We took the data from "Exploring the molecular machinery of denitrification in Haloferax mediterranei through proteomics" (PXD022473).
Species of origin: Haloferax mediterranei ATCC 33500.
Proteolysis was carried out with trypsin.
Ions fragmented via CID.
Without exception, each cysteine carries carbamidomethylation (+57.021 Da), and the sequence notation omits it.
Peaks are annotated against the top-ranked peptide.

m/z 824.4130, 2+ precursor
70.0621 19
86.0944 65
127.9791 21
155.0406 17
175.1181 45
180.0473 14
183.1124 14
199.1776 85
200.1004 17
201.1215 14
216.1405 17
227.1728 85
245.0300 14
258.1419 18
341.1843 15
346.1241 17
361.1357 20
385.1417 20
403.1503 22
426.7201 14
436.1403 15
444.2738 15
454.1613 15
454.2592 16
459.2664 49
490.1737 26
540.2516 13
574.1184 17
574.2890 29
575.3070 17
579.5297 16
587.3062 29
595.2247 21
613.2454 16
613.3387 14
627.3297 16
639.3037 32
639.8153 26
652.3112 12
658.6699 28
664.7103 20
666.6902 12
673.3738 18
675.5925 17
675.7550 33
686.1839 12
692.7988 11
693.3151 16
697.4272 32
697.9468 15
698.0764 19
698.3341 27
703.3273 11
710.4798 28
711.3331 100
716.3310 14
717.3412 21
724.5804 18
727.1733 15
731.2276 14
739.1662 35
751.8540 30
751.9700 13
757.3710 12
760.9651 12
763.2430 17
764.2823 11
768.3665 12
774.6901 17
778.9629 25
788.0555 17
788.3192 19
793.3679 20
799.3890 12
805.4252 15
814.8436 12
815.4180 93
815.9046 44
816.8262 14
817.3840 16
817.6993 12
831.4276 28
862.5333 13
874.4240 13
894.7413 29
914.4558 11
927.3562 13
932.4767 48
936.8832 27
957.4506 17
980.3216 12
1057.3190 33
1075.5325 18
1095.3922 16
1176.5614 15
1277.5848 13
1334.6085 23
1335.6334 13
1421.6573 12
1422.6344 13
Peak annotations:
ion	m/z
y1 +R	175.1181
y4 +GQV	459.2664
y5 +D	574.2890
y6 +V	673.3738
y8 +GT	831.4276
y9 +T	932.4767
y11 +DE	1176.5614
y12 +T	1277.5848
y12++	639.3037
y13 +G	1334.6085
y14 +S	1421.6573
y14++	711.3331
b2 +LL	227.1728
b6	587.3062
b8 +ET	817.3840
b9 +G	874.4240
y7-NH3	757.3710
y9-H2O	914.4558
b5-H2O	454.2592
b7-H2O	698.3341
b8-H2O	799.3890
b10-H2O	957.4506
a2	199.1776
parent-H2O++	815.4180
parent-NH3++	815.9046
int(LS-H2O)	183.1124
int(LS)	201.1215
int(LSG)	258.1419
int(TDE)	346.1241
int(SGTD)	361.1357
imm(L/I)	86.0944
Best candidate: LLSGTDETGTVDGQVR (99%)
Mods: none
Mass error: +0.2 ppm
Intensity explained: 45%
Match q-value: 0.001
Species: Haloferax mediterranei
Neutral mass: 1646.811 Da
Specificity: one end was not made by the enzyme